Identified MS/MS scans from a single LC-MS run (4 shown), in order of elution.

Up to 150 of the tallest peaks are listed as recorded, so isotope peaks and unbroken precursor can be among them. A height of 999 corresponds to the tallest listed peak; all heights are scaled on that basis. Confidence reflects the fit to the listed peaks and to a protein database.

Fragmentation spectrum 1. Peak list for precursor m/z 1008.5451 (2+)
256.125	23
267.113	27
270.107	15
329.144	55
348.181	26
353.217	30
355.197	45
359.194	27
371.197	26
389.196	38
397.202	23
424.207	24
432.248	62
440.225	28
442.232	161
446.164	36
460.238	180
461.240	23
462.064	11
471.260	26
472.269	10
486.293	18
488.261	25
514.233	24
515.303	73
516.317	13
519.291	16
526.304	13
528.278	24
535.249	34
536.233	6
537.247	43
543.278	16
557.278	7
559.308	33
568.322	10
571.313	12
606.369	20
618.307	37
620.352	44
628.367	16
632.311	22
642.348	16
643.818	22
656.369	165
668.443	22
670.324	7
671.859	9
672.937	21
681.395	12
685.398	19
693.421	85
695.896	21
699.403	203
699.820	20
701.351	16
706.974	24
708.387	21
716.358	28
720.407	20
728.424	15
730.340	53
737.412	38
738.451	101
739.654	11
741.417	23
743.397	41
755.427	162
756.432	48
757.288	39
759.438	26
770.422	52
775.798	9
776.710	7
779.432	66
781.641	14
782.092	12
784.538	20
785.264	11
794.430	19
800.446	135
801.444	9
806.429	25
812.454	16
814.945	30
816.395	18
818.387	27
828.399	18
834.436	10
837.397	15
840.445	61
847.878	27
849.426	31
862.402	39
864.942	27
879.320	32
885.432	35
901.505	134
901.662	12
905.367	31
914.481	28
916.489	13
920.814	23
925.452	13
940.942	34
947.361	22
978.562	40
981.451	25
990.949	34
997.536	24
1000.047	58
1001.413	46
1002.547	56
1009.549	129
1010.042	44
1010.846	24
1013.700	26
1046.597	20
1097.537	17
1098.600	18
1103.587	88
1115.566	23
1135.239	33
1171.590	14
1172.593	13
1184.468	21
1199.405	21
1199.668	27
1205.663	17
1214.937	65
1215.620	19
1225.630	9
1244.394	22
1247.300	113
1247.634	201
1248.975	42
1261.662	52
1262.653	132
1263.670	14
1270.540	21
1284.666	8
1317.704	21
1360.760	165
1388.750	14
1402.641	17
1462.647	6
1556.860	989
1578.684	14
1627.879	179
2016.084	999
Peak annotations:
353.217: internal-PVVG
359.194: internal-SSLA
371.197: b4-H2O
389.196: b4
432.248: a5
442.232: b5-H2O
460.238: b5
461.240: b5 M+1
628.367: a7
656.369: b7
671.859: y14-H2O²⁺
681.395: y7-H2O
699.403: y7
737.412: b8-H2O
755.427: b8
756.432: b8 M+1
770.422: y16-NH3²⁺
794.430: b9-H2O
800.446: y8
801.444: y8 M+1
812.454: b9
901.505: y9
1000.047: precursor-NH3²⁺
1002.547: y10
1103.587: y11
1261.662: y13
1317.704: b14
1556.860: y16
1627.879: y17
2016.084: precursor
Possible peptides: {"TSSLAPVVGTTTTTPSPSAIK": 0.90}
Backbone bonds with an ion: 10 of 20; Taxon: Homo sapiens

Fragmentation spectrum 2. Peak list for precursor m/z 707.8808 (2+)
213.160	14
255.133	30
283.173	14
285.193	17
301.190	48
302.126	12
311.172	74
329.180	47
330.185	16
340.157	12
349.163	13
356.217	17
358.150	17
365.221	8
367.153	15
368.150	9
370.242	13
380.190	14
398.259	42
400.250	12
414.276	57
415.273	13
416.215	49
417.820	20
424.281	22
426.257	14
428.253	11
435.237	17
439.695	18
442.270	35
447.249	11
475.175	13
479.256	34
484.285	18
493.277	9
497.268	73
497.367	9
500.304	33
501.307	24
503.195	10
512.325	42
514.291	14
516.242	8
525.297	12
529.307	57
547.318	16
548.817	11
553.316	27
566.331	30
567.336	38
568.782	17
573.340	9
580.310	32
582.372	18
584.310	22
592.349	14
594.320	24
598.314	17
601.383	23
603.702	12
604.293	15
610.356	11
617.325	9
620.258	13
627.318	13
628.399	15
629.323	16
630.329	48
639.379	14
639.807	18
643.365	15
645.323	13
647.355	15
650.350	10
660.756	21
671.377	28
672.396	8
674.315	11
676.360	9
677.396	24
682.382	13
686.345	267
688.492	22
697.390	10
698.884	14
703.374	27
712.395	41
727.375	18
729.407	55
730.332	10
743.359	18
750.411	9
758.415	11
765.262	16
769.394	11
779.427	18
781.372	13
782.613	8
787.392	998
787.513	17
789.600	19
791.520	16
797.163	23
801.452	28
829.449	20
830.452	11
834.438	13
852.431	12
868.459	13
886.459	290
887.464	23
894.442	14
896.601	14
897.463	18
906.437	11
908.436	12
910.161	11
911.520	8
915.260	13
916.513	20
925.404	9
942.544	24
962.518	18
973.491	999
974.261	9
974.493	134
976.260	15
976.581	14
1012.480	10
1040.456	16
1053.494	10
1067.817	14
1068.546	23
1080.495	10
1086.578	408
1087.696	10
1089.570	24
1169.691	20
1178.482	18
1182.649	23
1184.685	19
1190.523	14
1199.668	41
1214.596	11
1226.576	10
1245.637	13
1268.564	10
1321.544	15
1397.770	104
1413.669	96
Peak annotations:
311.172: b4-H2O
329.180: b4
330.185: b4 M+1
442.270: b5
610.356: b7-H2O
629.323: y5
686.345: y6
729.407: b8
787.392: y7
868.459: y8-H2O
886.459: y8
887.464: y8 M+1
897.463: b10-H2O
973.491: y9
974.493: y9 M+1
1086.578: y10
1182.649: y11-NH3
1199.668: y11
Possible peptides: {"GGTLLSVTGEVEPR": 0.99}
Backbone bonds with an ion: 7 of 13

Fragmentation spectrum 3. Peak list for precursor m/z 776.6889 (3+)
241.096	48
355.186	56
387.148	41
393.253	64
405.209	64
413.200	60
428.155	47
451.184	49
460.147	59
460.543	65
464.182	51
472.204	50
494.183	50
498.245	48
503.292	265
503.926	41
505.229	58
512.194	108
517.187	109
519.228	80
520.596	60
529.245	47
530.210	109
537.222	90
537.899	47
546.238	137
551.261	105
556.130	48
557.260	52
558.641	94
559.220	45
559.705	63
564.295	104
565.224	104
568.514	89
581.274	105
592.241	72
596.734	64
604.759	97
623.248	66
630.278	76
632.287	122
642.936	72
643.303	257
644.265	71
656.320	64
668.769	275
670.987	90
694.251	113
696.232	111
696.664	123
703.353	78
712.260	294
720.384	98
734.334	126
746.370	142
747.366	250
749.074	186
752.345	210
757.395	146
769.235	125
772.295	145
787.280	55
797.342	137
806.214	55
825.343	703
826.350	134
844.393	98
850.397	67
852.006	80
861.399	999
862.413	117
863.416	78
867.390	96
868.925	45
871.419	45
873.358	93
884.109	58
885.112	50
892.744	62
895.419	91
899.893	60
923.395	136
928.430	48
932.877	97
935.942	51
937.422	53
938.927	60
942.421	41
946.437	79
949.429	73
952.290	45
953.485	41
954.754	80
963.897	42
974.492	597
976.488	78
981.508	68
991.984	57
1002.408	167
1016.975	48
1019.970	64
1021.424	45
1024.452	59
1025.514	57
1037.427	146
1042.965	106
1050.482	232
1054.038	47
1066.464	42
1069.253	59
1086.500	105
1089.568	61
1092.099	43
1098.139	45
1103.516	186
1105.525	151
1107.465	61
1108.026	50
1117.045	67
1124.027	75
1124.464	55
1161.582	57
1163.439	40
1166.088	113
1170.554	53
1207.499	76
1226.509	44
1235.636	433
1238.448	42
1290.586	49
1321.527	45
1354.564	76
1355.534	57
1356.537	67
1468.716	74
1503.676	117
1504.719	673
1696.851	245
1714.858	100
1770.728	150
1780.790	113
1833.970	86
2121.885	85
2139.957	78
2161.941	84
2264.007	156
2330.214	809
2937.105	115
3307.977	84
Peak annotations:
413.200: internal-LPDS
451.184: internal-DYAT
464.182: b4
472.204: internal-IDQD
503.292: y4
530.210: internal-PDSTE
565.224: b5
694.251: b6-H2O
712.260: b6
746.370: y6
752.345: y13²⁺
797.342: a7
825.343: b7
826.350: b7 M+1
844.393: y7-NH3
861.399: y7
974.492: y8
1037.427: b9
1086.500: y9-NH3
1103.516: y9
1124.464: b10
1207.499: b11-H2O
1354.564: b12
1503.676: y13
Possible peptides: {"NDYATM(ox)LPDSTEIDQDTINR": 0.90}
Backbone bonds with an ion: 11 of 19; Taxon: Homo sapiens

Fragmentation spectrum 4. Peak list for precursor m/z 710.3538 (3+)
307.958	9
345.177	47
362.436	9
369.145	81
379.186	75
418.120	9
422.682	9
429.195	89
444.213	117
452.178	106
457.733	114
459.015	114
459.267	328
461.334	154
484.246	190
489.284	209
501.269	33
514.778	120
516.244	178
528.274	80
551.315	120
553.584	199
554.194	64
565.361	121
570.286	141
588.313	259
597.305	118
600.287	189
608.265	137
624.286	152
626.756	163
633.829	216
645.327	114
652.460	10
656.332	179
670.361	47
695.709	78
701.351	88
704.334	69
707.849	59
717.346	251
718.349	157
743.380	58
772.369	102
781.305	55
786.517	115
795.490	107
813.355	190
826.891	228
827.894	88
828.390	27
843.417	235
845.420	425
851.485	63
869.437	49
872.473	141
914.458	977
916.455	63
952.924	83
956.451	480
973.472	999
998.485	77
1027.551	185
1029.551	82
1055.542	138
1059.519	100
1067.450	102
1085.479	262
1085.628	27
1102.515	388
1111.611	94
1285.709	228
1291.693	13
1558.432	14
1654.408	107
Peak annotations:
429.195: internal-DALE
459.267: y4
516.244: b5
551.315: b6-CH4SO
588.313: y5
597.305: b6-H2O
717.346: y6
718.349: y6 M+1
843.417: b8
845.420: y7
914.458: b9
956.451: y8-NH3
973.472: y8
1027.551: b10
1085.479: y9-NH3
1102.515: y9
Possible peptides: {"TPM(ox)GIVLDALEQQEEGINR": 0.99}
Backbone bonds with an ion: 9 of 18; Taxon: Homo sapiens

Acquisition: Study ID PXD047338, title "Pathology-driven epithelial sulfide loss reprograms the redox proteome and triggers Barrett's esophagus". The biological source of the sample is Homo sapiens. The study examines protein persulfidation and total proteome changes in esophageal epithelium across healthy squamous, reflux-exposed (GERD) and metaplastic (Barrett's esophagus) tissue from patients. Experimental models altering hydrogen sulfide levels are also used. Experimental condition: material: esophageal biopsy. Enzyme used for proteolysis: trypsin. Instrument | timsTOF Pro 2.